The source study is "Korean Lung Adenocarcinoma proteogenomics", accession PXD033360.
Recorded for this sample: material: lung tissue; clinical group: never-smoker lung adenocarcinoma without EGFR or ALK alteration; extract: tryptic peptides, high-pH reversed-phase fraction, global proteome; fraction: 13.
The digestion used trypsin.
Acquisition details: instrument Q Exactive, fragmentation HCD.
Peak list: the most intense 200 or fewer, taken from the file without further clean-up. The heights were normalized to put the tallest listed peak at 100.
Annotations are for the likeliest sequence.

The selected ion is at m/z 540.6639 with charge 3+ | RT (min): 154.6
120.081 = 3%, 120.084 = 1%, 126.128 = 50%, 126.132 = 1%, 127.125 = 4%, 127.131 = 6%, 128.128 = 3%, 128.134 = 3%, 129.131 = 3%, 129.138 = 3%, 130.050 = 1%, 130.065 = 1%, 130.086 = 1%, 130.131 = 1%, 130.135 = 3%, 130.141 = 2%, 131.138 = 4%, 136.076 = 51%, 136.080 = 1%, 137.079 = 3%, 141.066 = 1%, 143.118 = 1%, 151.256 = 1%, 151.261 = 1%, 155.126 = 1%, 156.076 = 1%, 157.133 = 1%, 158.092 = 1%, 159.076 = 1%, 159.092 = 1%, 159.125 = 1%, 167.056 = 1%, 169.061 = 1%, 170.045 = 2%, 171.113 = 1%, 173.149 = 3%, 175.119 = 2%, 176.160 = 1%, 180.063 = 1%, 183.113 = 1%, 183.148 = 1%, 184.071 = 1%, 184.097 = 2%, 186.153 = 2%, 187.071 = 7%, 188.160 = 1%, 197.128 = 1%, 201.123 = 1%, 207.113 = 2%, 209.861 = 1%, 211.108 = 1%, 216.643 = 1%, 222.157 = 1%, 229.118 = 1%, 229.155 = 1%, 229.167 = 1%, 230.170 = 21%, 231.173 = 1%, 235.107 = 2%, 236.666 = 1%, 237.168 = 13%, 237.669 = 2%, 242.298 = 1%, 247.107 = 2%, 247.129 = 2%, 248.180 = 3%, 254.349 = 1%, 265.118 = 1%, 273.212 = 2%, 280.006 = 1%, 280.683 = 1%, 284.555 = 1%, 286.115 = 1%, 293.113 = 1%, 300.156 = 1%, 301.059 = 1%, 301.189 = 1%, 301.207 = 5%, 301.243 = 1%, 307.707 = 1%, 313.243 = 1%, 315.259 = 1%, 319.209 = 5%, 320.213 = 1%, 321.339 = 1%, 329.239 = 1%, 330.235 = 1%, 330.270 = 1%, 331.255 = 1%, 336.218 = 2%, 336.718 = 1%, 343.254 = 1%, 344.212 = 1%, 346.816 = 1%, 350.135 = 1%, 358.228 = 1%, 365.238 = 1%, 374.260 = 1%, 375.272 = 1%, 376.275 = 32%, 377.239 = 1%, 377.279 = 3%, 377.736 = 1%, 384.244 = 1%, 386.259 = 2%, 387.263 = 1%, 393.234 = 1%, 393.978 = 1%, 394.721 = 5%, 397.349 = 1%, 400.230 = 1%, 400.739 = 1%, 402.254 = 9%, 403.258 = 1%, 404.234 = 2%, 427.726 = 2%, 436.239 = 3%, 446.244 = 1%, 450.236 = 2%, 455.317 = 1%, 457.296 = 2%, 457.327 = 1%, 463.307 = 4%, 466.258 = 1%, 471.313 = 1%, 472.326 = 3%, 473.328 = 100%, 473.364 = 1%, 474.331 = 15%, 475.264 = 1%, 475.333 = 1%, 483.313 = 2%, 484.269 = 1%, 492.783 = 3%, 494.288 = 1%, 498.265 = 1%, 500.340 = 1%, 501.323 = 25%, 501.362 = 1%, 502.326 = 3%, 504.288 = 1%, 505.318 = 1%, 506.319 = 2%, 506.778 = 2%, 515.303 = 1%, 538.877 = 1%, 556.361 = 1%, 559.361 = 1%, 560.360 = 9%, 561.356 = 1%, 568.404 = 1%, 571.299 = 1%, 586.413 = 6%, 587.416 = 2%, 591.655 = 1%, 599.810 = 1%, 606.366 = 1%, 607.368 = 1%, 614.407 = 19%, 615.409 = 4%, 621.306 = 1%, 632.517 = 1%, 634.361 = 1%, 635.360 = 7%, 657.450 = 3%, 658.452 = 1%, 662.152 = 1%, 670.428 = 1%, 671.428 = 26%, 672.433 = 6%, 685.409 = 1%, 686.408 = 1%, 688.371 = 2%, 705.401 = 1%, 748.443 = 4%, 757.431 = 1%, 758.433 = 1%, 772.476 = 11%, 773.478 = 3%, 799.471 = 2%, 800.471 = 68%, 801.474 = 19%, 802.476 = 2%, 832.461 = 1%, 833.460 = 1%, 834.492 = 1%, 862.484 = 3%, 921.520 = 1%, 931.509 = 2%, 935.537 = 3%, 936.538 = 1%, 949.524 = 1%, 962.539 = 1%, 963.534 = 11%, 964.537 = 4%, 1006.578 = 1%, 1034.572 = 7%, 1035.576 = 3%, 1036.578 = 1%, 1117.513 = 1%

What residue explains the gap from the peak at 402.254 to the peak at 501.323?
A gap of 99.069 fits valine (V), residue mass 99.068.

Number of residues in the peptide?
Peptide length = 11 residues.

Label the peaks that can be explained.
376.275 [y1], 473.328 [y2], 237.168 [y2++], 586.413 [y3], 657.450 [y4], 1006.578 [y7], 301.207 [b1], 402.254 [b2], 501.323 [b3], 614.407 [b4], 671.428 [b5], 800.471 [b6], 963.534 [b7], 1034.572 [b8], 455.317 [y2-H2O], 568.404 [y3-H2O], 384.244 [b2-H2O], 483.313 [b3-H2O], 273.212 [a1], 374.260 [a2], 772.476 [a6], 935.537 [a7], 143.118 [int LG-CO], 159.076 [int GE-CO], 169.061 [int GE-H2O], 171.113 [int LG], 183.113 [int TV-H2O], 187.071 [int GE], 201.123 [int TV], 207.113 [int YA-CO], 235.107 [int YA], 265.118 [int EY-CO], 293.113 [int EY], 300.156 [int LGE], 350.135 [int GEY], 136.076 [imm Y], 230.170 [tag ion], 126.128 [reporter ion], 126.132 [reporter ion], 127.125 [reporter ion], 127.131 [reporter ion], 128.128 [reporter ion], 128.134 [reporter ion], 129.131 [reporter ion], 129.138 [reporter ion], 130.131 [reporter ion], 130.135 [reporter ion], 130.141 [reporter ion], 131.138 [reporter ion], 137.079 [imm Y iso1], 231.173 [tag ion iso1], 237.669 [y2++ iso1], 377.279 [y1 iso1], 403.258 [b2 iso1], 474.331 [y2 iso1], 475.333 [y2 iso2], 502.326 [b3 iso1], 587.416 [y3 iso1], 615.409 [b4 iso1], 658.452 [y4 iso1], 672.433 [b5 iso1], 773.478 [a6 iso1], 801.474 [b6 iso1], 802.476 [b6 iso2], 936.538 [a7 iso1], 964.537 [b7 iso1], 1035.576 [b8 iso1], 1036.578 [b8 iso2]

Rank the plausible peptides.
[TMT6plex]-ATVLGEYALPK[TMT6plex] [99%]